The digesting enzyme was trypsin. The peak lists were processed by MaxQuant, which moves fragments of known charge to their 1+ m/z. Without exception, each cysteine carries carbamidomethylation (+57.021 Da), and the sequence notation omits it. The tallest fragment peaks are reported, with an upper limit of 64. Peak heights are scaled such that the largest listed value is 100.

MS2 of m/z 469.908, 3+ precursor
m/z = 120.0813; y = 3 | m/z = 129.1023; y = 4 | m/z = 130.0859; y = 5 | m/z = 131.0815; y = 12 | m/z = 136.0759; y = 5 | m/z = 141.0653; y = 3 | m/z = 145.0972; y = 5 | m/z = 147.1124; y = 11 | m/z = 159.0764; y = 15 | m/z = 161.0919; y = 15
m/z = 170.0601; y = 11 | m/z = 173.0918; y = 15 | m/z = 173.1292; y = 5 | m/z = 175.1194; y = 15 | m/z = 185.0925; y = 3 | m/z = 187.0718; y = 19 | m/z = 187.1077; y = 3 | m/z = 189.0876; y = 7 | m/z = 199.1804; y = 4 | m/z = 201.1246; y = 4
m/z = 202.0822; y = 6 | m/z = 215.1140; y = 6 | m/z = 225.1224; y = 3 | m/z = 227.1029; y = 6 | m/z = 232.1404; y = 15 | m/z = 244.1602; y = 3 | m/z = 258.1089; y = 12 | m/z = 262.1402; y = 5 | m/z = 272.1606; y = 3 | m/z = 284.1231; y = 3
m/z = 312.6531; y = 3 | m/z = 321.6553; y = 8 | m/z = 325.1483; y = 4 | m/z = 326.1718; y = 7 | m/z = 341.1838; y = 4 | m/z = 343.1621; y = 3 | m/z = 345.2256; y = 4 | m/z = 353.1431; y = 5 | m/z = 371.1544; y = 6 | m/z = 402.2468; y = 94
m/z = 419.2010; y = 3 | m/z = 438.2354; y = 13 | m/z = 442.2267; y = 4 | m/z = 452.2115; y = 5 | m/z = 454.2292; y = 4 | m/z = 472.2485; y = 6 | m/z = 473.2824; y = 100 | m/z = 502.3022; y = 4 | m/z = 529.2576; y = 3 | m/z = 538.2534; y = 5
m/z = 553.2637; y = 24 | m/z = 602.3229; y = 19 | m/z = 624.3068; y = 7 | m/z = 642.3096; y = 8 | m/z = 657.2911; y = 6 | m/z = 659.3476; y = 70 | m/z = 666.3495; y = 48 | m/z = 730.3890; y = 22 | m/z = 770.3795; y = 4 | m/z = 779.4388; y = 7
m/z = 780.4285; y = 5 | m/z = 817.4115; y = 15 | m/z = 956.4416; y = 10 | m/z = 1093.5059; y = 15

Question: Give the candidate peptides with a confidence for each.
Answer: TSSLTTSAGEAGLGR (prob. 0.99)

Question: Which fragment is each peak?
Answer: 131.0815 = internal SA-28, 141.0653 = internal SA-18, 159.0764 = internal SA, 161.0919 = a2, 173.1292 = internal SL-28, 175.1194 = y1, 187.0718 = internal GE, 189.0876 = b2, 201.1246 = internal SL, 215.1140 = y2-17, 232.1404 = y2, 258.1089 = b3-18, 345.2256 = y3, 402.2468 = y4, 473.2824 = y5, 602.3229 = y6, 659.3476 = y7, 730.3890 = y8, 817.4115 = y9

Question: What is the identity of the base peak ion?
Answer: The peak at m/z 473.2824 belongs to y5, i.e. the last 5 residues (AGLGR), charge 1+.

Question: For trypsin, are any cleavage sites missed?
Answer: No.

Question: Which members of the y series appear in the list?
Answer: y1, y2, y3, y4, y5, y6, y7, y8 and y9.

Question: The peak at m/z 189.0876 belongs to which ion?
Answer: You are looking at b2 at m/z 189.0876, which corresponds to the first 2 residues (TS), charge 1+.